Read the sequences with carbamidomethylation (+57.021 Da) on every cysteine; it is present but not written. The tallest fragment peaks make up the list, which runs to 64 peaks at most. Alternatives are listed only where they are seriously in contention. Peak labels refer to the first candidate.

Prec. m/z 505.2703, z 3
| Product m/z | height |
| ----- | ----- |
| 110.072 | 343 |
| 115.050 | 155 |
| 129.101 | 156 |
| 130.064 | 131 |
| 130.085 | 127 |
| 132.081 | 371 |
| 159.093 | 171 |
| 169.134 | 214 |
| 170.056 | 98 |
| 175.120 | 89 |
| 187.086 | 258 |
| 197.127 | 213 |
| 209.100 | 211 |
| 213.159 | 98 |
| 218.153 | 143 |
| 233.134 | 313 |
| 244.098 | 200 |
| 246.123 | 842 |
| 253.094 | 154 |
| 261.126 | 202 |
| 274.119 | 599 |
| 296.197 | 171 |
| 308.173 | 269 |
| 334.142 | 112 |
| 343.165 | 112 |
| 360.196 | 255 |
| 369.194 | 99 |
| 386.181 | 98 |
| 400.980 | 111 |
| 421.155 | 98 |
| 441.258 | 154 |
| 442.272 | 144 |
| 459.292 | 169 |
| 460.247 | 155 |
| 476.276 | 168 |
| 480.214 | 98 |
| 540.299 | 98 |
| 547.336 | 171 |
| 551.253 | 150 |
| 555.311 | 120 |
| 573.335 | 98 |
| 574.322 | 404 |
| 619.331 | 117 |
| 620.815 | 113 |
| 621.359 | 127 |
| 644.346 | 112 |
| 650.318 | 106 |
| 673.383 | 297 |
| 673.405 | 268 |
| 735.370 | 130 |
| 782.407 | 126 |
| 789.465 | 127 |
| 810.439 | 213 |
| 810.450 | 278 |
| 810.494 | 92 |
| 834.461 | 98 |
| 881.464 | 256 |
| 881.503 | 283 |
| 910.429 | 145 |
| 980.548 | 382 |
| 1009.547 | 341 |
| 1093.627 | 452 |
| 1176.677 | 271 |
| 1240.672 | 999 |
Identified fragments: {"218.153": "y2 +AK", "459.292": "y4 +QL", "574.322": "y5 +D", "673.383": "y6 +V", "810.450": "y7 +H", "881.503": "y8 +A", "441.258": "y8(2+)", "980.548": "y9 +V", "1093.627": "y10 +L", "547.336": "y10(2+)", "1240.672": "y11 +M[Oxidation]", "620.815": "y11(2+)", "274.119": "b2 +SW", "421.155": "b3 +M[Oxidation]", "129.101": "y1-H2O", "130.085": "y1-NH3", "442.272": "y4-NH3", "1176.677": "y11-CH4SO", "246.123": "a2", "209.100": "internal-AH", "213.159": "internal-LV", "233.134": "internal-M[Oxidation]L-CO", "244.098": "internal-DQ", "261.126": "internal-M[Oxidation]L", "308.173": "internal-VAH", "343.165": "internal-VDQ", "360.196": "internal-M[Oxidation]LV", "480.214": "internal-HVDQ", "110.072": "imm(H)", "159.093": "imm(W)"}
Leading candidate: SWM[Oxidation]LVAHVDQLAK
Match confidence: 90%
Close rivals: -
Theoretical neutral mass: 1512.7759 Da | Matched intensity: 61% | Bonds covered: 9 of 12 | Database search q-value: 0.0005 | Neutral mass: 1512.789 Da | Order not shown by the fragments: S1-W2, Q10-L11, A12-K13

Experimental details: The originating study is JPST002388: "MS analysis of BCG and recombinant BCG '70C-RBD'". Recorded for this sample: organism: Mycobacterium bovis BCG; medium: Sauton medium; extract: SDS-PAGE gel band, in-gel trypsin digest. Protease: trypsin. Instrument = TripleTOF 5600.